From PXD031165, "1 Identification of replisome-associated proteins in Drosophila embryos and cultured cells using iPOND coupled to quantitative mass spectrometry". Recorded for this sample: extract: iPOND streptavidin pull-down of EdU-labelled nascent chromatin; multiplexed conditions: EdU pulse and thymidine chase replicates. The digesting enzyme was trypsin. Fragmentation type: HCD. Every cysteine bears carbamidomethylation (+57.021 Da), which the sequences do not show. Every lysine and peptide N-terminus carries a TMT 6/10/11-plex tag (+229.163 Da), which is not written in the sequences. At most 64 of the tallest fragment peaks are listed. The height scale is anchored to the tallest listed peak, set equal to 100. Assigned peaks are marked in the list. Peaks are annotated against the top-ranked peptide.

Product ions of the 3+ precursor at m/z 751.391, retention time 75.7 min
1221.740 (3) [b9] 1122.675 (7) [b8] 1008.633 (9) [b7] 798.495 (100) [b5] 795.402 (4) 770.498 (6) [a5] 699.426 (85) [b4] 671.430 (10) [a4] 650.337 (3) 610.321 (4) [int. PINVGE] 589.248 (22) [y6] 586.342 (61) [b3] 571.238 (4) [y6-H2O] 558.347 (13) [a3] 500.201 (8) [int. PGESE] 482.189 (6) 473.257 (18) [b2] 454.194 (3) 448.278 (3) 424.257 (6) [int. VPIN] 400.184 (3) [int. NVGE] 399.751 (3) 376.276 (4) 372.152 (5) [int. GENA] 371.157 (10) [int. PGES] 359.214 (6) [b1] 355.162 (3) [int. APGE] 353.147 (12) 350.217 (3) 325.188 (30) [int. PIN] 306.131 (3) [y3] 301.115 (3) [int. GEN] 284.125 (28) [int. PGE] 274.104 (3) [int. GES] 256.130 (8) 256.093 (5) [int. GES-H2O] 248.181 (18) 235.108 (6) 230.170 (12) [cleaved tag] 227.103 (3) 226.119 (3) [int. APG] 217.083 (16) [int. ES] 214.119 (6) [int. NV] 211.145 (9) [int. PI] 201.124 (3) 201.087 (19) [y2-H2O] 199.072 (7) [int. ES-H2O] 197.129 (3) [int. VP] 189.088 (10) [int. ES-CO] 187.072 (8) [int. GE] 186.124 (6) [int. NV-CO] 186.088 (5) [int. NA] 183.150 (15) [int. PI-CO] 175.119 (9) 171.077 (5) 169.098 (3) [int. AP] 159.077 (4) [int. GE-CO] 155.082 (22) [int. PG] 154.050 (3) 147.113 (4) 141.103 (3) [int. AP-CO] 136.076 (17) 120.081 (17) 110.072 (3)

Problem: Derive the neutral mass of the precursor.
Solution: 2251.151 Da, which is the difference m/z − 1.00728 multiplied by 3.

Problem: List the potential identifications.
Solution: ENLIVPINVGENAAPGESEA
Estimated confidence: confident, 99%

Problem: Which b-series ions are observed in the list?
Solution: b1, b2, b3, b4, b5, b7, b8 and b9.

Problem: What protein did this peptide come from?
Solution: MOB kinase activator-like 4 (Mob4, Q7K0E3), residues 204 to 223.

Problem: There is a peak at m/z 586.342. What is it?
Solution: For m/z 586.342, the assignment is b3: the first 3 residues (ENL), charge 1+.

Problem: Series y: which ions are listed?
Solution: y3 and y6.